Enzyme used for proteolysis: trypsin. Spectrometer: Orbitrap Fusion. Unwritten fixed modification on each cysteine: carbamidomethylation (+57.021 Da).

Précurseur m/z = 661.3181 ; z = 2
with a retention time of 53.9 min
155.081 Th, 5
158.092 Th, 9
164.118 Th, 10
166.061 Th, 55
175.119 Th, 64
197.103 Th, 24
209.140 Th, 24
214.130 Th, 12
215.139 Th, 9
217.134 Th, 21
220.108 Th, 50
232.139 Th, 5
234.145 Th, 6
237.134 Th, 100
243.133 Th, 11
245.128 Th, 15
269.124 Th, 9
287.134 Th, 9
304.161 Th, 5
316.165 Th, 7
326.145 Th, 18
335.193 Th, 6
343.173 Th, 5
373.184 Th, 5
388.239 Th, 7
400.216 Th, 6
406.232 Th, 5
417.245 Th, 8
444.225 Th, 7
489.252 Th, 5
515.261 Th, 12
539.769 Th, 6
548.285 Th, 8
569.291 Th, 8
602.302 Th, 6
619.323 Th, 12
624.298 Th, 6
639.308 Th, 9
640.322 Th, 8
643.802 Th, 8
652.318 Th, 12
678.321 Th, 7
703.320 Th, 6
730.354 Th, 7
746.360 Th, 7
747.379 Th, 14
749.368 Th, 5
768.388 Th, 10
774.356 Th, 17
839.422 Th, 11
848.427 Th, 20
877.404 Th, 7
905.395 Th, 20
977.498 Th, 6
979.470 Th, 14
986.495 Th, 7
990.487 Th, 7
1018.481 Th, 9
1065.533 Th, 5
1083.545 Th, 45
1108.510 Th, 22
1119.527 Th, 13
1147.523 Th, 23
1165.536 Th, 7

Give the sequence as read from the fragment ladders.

The precursor ion (m/z 661.3181, charge 2+) has a neutral mass of 1320.622 Da.

For the y series, read from the C-terminus and start from water plus a proton (19.018):
y1 175.119: +156.101 = R
y2 304.161: +129.042 = E
y3 417.245: +113.084 = L/I
y4 548.285: +131.040 = M
y5 619.323: +71.038 = A
y6 747.379: +128.056 = Q
y7 848.427: +101.048 = T
y8 979.470: +131.043 = M
y9 1108.510: +129.040 = E
The whole peptide (MH+) lies 213.12 above the last y ion, matching a gap that fits G + R, or N + V (order open)

With a proton (1.007) as the starting point, the b ladder from the N-terminus reads:
b2 214.130: +213.123 = a gap that fits G + R, or N + V (order open)
b3 343.173: +129.043 = E
b? 703.320: +360.147 = an open gap
b? 774.356: +71.036 = A
b? 905.395: +131.039 = M
b? 1018.481: +113.086 = L/I
b? 1147.523: +129.042 = E
Last b ion to whole peptide (MH+, less water): 156.10 = R

Together the steps give [213.123 Da]EMTQAMLER, with each open stretch written as its mass. Each L may be isoleucine.

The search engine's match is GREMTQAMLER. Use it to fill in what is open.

The gap of 213.123 is GR, calculated 213.123.
Total: 1320.628 Da calculated, 1320.622 Da from the precursor.

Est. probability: 0.99
Interpreted peaks: 175.119 [y1], 197.103 [b2-17], 1147.523 [b10], 1108.510 [y9], 905.395 [b8], 848.427 [y7], 326.145 [b3-17], 774.356 [b7], 747.379 [y6], 979.470 [y8], 1119.527 [a10], 652.318 [p-18^2], 619.323 [y5], 214.130 [b2], 287.134 [y2-17], 1018.481 [b9], 158.092 [y1-17], 417.245 [y3], 548.285 [y4], 877.404 [a8], 444.225 [internal QAML], 730.354 [y6-17], 990.487 [a9], 746.360 [a7], 703.320 [b6], 400.216 [y3-17], 602.302 [y5-17], 624.298 [y10-17^2], 304.161 [y2], 343.173 [b3]